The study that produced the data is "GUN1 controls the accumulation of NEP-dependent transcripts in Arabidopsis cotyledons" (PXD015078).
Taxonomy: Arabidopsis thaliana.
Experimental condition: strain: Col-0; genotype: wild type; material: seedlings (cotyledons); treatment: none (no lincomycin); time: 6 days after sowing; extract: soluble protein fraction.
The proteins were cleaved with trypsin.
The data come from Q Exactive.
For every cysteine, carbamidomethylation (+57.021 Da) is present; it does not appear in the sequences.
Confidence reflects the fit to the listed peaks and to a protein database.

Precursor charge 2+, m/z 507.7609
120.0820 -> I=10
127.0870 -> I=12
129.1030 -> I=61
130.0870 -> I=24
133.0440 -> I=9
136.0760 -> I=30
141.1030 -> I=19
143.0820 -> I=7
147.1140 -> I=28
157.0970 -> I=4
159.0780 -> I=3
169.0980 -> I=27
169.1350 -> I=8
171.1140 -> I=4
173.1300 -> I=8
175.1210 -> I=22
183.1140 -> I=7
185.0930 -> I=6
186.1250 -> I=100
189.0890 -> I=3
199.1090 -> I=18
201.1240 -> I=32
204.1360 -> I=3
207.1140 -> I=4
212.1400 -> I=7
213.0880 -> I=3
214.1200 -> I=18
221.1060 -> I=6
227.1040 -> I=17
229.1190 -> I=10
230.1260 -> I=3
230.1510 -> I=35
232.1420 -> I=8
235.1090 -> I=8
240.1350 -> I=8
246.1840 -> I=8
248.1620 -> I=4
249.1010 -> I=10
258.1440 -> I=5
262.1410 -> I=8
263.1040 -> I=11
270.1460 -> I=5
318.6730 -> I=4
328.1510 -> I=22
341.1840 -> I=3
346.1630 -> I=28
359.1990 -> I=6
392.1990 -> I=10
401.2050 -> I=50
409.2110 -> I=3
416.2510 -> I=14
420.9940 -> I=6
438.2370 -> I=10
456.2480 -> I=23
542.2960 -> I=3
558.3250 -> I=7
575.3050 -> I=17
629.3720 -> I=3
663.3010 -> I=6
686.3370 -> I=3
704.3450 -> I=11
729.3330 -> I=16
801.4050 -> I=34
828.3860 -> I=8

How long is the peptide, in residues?
It contains 9 residues.

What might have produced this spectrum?
NVPETKPTE [98%]

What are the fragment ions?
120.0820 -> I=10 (none)
127.0870 -> I=12 (none)
129.1030 -> I=61 (none)
130.0870 -> I=24 (none)
133.0440 -> I=9 (none)
136.0760 -> I=30 (none)
141.1030 -> I=19 (none)
143.0820 -> I=7 (none)
147.1140 -> I=28 (none)
157.0970 -> I=4 (none)
159.0780 -> I=3 (none)
169.0980 -> I=27 (none)
169.1350 -> I=8 (none)
171.1140 -> I=4 (none)
173.1300 -> I=8 (none)
175.1210 -> I=22 (none)
183.1140 -> I=7 (none)
185.0930 -> I=6 (none)
186.1250 -> I=100 (a2+)
189.0890 -> I=3 (none)
199.1090 -> I=18 (none)
201.1240 -> I=32 (none)
204.1360 -> I=3 (none)
207.1140 -> I=4 (none)
212.1400 -> I=7 (none)
213.0880 -> I=3 (none)
214.1200 -> I=18 (b2+)
221.1060 -> I=6 (none)
227.1040 -> I=17 (none)
229.1190 -> I=10 (y4-NH3++)
230.1260 -> I=3 (none)
230.1510 -> I=35 (none)
232.1420 -> I=8 (none)
235.1090 -> I=8 (none)
240.1350 -> I=8 (none)
246.1840 -> I=8 (none)
248.1620 -> I=4 (none)
249.1010 -> I=10 (none)
258.1440 -> I=5 (none)
262.1410 -> I=8 (none)
263.1040 -> I=11 (none)
270.1460 -> I=5 (none)
318.6730 -> I=4 (none)
328.1510 -> I=22 (y3-H2O+)
341.1840 -> I=3 (none)
346.1630 -> I=28 (y3+)
359.1990 -> I=6 (none)
392.1990 -> I=10 (y7-H2O++)
401.2050 -> I=50 (y7++)
409.2110 -> I=3 (none)
416.2510 -> I=14 (none)
420.9940 -> I=6 (none)
438.2370 -> I=10 (none)
456.2480 -> I=23 (y4-H2O+)
542.2960 -> I=3 (none)
558.3250 -> I=7 (none)
575.3050 -> I=17 (y5+)
629.3720 -> I=3 (none)
663.3010 -> I=6 (none)
686.3370 -> I=3 (y6-H2O+)
704.3450 -> I=11 (y6+)
729.3330 -> I=16 (none)
801.4050 -> I=34 (y7+)
828.3860 -> I=8 (none)

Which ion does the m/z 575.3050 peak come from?
Ion: y5+. m/z: 575.3050. Corresponds to the last 5 residues (TKPTE), charge 1+.

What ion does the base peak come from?
The peak at m/z 186.1250 is the ion a2+, which here means the first 2 residues (NV), charge 1+, minus CO.